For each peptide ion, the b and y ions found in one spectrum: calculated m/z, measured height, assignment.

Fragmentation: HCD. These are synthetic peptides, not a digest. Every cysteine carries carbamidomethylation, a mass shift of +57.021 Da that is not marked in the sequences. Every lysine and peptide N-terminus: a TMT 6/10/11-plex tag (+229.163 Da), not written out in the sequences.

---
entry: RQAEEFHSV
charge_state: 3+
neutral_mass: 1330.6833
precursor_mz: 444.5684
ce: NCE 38
Mz: [118.086,193.639,205.118,257.669,293.187,342.177,357.708,386.271,422.230,495.764,564.293,607.809,714.410,843.452,990.521]
rel_int: [700,200,1300,100,200,200,1600,400,9999,5097,300,100,300,1999,500]
label: ["y1","b1(2+)","y2","b2(2+)","b3(2+)","y3","b4(2+)","b1","b5(2+)","b6(2+)","b7(2+)","b8(2+)","b4","b5","b6"]

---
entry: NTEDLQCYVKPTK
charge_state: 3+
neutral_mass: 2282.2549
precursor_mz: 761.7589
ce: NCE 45
Mz: [344.213,376.276,445.261,466.321,477.323,574.303,574.376,597.387,689.330,802.414,930.473,1030.703,1090.504,1253.567,1352.635]
rel_int: [2700,2800,1300,300,1200,900,5400,100,9999,2099,1999,100,1100,400,200]
label: ["b1","y1","b2","y4(2+)","y2","b3","y3","y6(2+)","b4","b5","b6","y5","b7","b8","b9"]

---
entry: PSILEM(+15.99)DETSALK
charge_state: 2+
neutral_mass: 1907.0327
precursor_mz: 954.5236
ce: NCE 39
Mz: [327.223,376.276,414.255,489.360,527.339,560.397,640.423,647.429,748.477,769.466,877.519,992.546,1031.528,1268.624]
rel_int: [300,9999,7900,4199,7699,2900,6201,3100,2400,5000,3701,1400,500,200]
label: ["b1","y1","b2","y2","b3","y3","b4","y4","y5","b5","y6","y7","b7","y9"]

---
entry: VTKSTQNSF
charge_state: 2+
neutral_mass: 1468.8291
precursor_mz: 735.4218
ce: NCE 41
Mz: [166.086,253.118,329.239,430.286,437.792,488.316,552.345,609.366,652.882,787.544,874.576,975.624,1040.557,1141.605]
rel_int: [1999,1800,9999,5600,3899,5898,7299,9999,1800,1700,1600,900,1899,3601]
label: ["y1","y2","b1","b2","b4(2+)","b5(2+)","b6(2+)","b7(2+)","b8(2+)","b3","b4","b5","y7","y8"]

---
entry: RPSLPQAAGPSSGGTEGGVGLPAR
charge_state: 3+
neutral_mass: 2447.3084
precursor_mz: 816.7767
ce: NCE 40
Mz: [172.108,175.119,193.639,246.156,285.682,342.224,343.209,386.271,390.750,454.779,456.293,490.298,513.314,525.817,554.327,570.356,602.854,612.383,646.370,669.404,671.341,683.440,689.886,718.396,726.426,746.907,780.493,797.431,855.468,861.952,883.445,890.463,908.552,918.974,956.516,968.508,979.589,997.019,1013.537,1050.626,1053.561,1070.559,1107.647,1137.606,1157.591,1244.623,1341.676,1398.697,1469.734,1540.771,1668.830,1765.883]
rel_int: [100,2900,100,200,500,700,3798,2300,2300,9999,700,5800,2700,3000,3701,400,300,600,700,1400,300,1700,400,500,6098,500,200,200,2600,300,100,300,2099,700,1500,200,1800,300,2400,1700,300,4699,3300,200,3999,3601,2199,2500,1200,500,100,100]
label: ["y3(2+)","y1","b1(2+)","y2","b3(2+)","b4(2+)","y3","b1","b5(2+)","b6(2+)","y4","b7(2+)","y5","b8(2+)","b9(2+)","b3","b10(2+)","y6","b11(2+)","y7","y15(2+)","b4","b12(2+)","b13(2+)","y8","b14(2+)","b5","b15(2+)","y9","b16(2+)","y20(2+)","b17(2+)","b6","b18(2+)","y10","b19(2+)","b7","b20(2+)","y11","b8","b21(2+)","y12","b9","b23(2+)","y13","y14","y15","y16","y17","y18","y19","y20"]

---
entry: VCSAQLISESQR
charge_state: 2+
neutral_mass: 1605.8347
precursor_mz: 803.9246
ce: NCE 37
Mz: [175.119,303.178,329.239,390.210,489.269,519.252,576.301,606.284,647.338,719.368,775.397,832.452,888.481,960.511,1001.565,1031.548,1088.597,1118.580,1217.640,1278.611,1304.672]
rel_int: [6386,1111,5834,5556,5278,833,2778,2500,3332,1944,9999,1666,8056,1666,3056,2221,1666,2778,1111,7778,555]
label: ["y1","y2","b1","y3","b2","y4","b3","y5","b4","y6","b5","y7","b6","y8","b7","y9","b8","y10","b9","y11","b10"]

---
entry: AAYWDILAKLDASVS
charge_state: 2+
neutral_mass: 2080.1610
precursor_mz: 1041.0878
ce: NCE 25
Mz: [301.207,372.244,535.308,721.387,745.942,802.484,836.414,859.998,895.516,939.032,948.556,949.498,988.567,1019.593,1062.582,1132.677,1133.619,1245.762,1360.788]
rel_int: [1300,1400,1700,900,2300,1999,2900,9999,3300,3798,700,1000,6401,1400,900,800,600,1100,300]
label: ["b1","b2","b3","b4","b9(2+)","b10(2+)","b5","b11(2+)","b12(2+)","b13(2+)","y7","b6","b14(2+)","y8","b7","y9","b8","y10","y11"]

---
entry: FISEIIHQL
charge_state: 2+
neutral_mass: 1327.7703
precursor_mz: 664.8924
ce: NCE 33
Mz: [132.102,260.160,377.239,397.219,490.323,510.303,535.316,577.355,599.345,623.388,706.397,819.481,839.462,932.565,952.546,1069.624]
rel_int: [100,1800,700,5400,800,500,6401,400,6801,200,4299,7597,100,9999,100,1100]
label: ["y1","y2","b1","y3","b2","y4","b7(2+)","b3","b8(2+)","y5","b4","b5","y7","b6","y8","b7"]

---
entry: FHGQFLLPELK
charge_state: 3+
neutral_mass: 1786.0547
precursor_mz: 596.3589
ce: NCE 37
Mz: [257.652,286.163,350.192,358.231,376.276,377.239,423.727,480.269,489.360,514.298,571.319,618.402,699.378,715.455,828.539,846.446,941.623,959.530,1072.614]
rel_int: [300,300,9999,1800,1999,300,7699,800,3300,800,1100,1899,1999,9101,900,1700,100,1400,500]
label: ["b2(2+)","b3(2+)","b4(2+)","y4(2+)","y1","b1","b5(2+)","b6(2+)","y2","b2","b3","y3","b4","y4","y5","b5","y6","b6","b7"]

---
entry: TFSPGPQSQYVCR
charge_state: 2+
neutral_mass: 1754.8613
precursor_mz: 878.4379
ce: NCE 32
Mz: [175.119,331.218,335.150,478.286,519.245,565.318,596.282,597.281,719.393,725.340,812.372,944.504,1031.536,1037.483,1094.505,1159.594,1191.557,1278.590,1322.658,1421.726,1425.658,1581.757]
rel_int: [3200,4799,800,4199,600,8300,1400,700,1999,400,1000,1200,800,1500,1400,1200,9999,3899,800,800,3601,1200]
label: ["y1","b1","y2","b2","y8(2+)","b3","y10(2+)","y4","b5","y5","y6","b7","b8","y8","y9","b9","y10","y11","b10","b11","y12","b12"]

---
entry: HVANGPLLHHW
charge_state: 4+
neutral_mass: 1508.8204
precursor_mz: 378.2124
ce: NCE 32
Mz: [184.118,205.097,233.652,240.111,269.171,326.192,342.156,354.703,367.229,401.722,403.230,430.232,459.772,466.298,479.215,537.335,592.299,651.378,705.383,708.399,802.436,859.457,918.536,1031.620]
rel_int: [1100,400,1000,200,1100,3501,4899,9999,9701,500,2099,400,200,2400,1800,1300,1300,600,800,3000,400,300,400,400]
label: ["b1(2+)","y1","b2(2+)","y3(2+)","b3(2+)","b4(2+)","y2","b5(2+)","b1","y6(2+)","b6(2+)","y7(2+)","b7(2+)","b2","y3","b3","y4","b4","y5","b5","y6","y7","b7","b8"]

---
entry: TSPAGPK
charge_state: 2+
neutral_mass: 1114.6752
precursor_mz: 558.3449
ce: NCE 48
Mz: [331.218,376.276,418.250,473.328,530.350,586.340,601.387,643.361,698.440,785.472]
rel_int: [8998,5800,7201,8100,9999,3401,4199,2900,6801,1999]
label: ["b1","y1","b2","y2","y3","b4","y4","b5","y5","y6"]

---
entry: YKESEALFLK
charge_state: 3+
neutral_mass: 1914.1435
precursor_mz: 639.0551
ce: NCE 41
Mz: [375.749,376.276,393.234,440.271,483.787,489.360,548.308,583.827,636.428,640.369,713.903,749.512,750.491,761.966,770.445,820.549,949.592,1036.624,1095.609,1165.667,1166.646,1279.730,1426.798]
rel_int: [500,7299,1600,1600,1700,4699,9999,7997,4499,4299,1300,1600,900,600,300,1700,500,800,1899,600,2300,800,500]
label: ["b2(2+)","y1","b1","b3(2+)","b4(2+)","y2","b5(2+)","b6(2+)","y3","b7(2+)","b8(2+)","y4","b2","y9(2+)","b9(2+)","y5","y6","y7","b5","y8","b6","b7","b8"]